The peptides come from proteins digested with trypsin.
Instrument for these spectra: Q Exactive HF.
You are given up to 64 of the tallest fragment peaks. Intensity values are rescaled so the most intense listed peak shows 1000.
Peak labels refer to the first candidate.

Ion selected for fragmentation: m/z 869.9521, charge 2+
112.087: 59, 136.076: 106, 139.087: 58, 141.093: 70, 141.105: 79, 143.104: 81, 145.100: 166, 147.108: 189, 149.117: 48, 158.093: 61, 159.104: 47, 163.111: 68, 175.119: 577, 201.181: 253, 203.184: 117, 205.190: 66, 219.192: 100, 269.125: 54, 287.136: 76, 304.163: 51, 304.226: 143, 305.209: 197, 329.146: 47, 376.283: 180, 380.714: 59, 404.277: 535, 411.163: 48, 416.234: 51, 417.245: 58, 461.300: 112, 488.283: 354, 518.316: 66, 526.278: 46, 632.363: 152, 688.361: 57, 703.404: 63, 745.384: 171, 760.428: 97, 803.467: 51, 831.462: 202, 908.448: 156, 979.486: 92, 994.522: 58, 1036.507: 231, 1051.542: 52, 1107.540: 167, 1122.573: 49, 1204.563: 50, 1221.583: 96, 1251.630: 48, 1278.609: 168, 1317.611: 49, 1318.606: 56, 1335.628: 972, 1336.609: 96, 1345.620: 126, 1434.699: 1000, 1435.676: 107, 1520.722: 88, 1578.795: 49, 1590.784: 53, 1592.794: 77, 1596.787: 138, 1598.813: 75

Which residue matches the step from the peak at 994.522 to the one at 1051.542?
Measured gap 57.020 versus residue mass 57.021: a match to glycine (G).

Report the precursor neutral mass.
1737.890 Da, the result of (m/z minus 1.00728) times 2.

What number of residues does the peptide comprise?
Its length is 15 residues.

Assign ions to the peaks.
175.119 y1 | 304.163 y2 | 417.245 y3 | 488.283 y4 | 688.361 y6 | 745.384 y7 | 908.448 y8 | 979.486 y9 | 1036.507 y10 | 1107.540 y11 | 1221.583 y12 | 1278.609 y13 | 1335.628 y14 | 404.277 b1 | 461.300 b2 | 518.316 b3 | 632.363 b4 | 703.404 b5 | 760.428 b6 | 831.462 b7 | 994.522 b8 | 1051.542 b9 | 1122.573 b10 | 1251.630 b11 | 158.093 y1-NH3 | 287.136 y2-NH3 | 1204.563 y12-NH3 | 1317.611 y14-H2O | 1318.606 y14-NH3 | 376.283 a1 | 803.467 a7 | 329.146 GAEA internal | 112.087 imm. R-NH3 | 136.076 imm. Y

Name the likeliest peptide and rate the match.
[+304.2054]-VGGNAGAYGAEALER (0.99)

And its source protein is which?
Hemoglobin subunit alpha-1 (HBA1, P0CH25), residues 18 to 32 (other genes whose proteins hold it: 2).

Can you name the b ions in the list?
b1, b2, b3, b4, b5, b6, b7, b8, b9, b10 and b11.

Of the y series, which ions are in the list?
y1, y2, y3, y4, y6, y7, y8, y9, y10, y11, y12, y13 and y14.

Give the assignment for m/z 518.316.
m/z 518.316 corresponds to b3, i.e. the first 3 residues (VGG), charge 1+.